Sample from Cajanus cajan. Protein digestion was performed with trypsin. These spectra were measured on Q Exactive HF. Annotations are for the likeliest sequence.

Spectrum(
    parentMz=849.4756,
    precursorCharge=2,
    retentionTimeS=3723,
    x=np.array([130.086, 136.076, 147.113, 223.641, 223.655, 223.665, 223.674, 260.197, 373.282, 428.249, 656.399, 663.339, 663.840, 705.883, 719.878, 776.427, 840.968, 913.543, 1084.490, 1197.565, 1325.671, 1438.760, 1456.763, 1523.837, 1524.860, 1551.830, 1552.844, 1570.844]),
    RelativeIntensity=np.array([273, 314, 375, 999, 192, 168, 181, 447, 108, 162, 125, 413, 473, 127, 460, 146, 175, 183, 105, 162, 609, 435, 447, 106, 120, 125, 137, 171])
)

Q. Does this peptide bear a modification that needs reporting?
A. No modification to report.

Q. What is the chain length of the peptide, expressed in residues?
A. 15 residues.

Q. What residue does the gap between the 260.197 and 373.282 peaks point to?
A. The separation is 113.085, consistent with leucine or isoleucine (L/I) at residue mass 113.084.

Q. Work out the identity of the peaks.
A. 1325.671: b12+, 663.840: b12++ isotope, 719.878: b13++, 260.197: y2+, 1456.763: y13+, 1438.760: b13+, 663.339: b12++, 147.113: y1+, 130.086: y1-NH3+, 913.543: y8+, 840.968: p-NH3++, 428.249: b4+, 776.427: b14++, 1552.844: y14-NH3+, 656.399: y6+, 1551.830: b14+, 373.282: y3+, 1523.837: a14+

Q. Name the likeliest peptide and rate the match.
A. KIADELDRTPGEILK
Confidence: 0.99